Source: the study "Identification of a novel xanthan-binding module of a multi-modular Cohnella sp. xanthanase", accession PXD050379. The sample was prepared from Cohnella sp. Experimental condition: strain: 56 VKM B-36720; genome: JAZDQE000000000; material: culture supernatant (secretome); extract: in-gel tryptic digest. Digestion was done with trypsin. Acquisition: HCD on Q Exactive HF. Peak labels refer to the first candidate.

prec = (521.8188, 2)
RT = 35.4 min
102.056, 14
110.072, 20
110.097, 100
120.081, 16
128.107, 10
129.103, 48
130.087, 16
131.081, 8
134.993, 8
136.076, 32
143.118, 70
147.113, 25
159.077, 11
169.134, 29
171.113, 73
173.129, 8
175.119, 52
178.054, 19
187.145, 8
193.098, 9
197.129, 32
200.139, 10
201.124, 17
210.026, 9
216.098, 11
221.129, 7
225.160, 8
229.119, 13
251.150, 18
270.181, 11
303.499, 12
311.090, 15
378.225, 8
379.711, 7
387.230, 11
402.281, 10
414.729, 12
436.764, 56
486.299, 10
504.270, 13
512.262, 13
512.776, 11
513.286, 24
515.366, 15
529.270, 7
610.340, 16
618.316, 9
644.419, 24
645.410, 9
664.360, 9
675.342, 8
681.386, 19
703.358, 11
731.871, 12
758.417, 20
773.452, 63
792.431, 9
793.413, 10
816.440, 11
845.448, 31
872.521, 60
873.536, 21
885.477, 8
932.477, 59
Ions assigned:
y1 +R	175.119
y3 +VK	402.281
y4 +I	515.366
y6 +EE	773.452
y6^2	387.230
y7 +V	872.521
y7^2	436.764
y8^2 +V	486.299
b2 +AV	171.113
b3 +V	270.181
y6-18^2	378.225
a2	143.118
E immonium	102.056
Peptide: AVVEEIVKR
Certainty: almost certain, 99%
Alternatives: none
Elemental formula: C46H83N13O14; Theoretical neutral mass: 1041.6182 Da; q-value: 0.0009; Source protein: Protein translocase subunit SecA (secA, A0ABT6TU30); Residues: 419-427; Neutral mass: 1041.623 Da; Residues whose order the peaks leave open: V7-K8